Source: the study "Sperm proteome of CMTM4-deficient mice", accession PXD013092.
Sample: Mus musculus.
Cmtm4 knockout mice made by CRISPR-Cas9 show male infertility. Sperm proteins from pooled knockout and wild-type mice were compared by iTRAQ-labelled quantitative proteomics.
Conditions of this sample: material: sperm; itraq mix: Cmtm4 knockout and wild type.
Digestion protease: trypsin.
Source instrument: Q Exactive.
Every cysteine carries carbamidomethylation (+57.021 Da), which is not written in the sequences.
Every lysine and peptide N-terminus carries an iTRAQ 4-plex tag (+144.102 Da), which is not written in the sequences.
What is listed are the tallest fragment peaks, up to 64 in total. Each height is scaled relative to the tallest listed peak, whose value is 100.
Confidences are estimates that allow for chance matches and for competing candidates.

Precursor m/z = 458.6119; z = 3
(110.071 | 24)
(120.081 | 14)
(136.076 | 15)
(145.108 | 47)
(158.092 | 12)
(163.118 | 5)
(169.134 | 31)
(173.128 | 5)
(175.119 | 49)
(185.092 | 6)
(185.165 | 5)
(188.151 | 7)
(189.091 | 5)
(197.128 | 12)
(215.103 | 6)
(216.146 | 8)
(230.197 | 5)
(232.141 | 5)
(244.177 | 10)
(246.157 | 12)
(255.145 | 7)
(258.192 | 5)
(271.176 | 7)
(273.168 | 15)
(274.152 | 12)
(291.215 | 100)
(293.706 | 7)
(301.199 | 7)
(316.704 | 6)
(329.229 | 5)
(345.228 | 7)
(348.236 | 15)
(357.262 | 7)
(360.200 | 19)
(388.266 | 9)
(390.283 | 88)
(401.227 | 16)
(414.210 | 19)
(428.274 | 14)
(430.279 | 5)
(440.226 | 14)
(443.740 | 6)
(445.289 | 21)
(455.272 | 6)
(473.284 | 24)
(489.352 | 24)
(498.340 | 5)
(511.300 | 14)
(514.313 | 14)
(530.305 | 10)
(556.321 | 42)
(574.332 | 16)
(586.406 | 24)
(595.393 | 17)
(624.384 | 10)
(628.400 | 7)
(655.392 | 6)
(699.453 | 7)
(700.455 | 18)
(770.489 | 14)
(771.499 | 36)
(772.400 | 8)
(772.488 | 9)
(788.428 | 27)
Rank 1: QSLTVDPVVK
ID confidence: 99%
Intensity explained: 50% | Cleavages seen: 8 of 9 | Protein match: Heat shock 70 kDa protein 4 (Hspa4, Q61316) | Residues: 756-765 | Organism: Mus musculus
Marked peaks:
291.215 y1
390.283 y2
489.352 y3
586.406 y4
293.706 y4^2
273.168 b1
360.200 b2
473.284 b3
574.332 b4
788.428 b6
455.272 b3-H2O
556.321 b4-H2O
655.392 b5-H2O
445.289 a3
169.134 int(PV-CO)
197.128 int(PV)
215.103 int(VD)
145.108 tag ion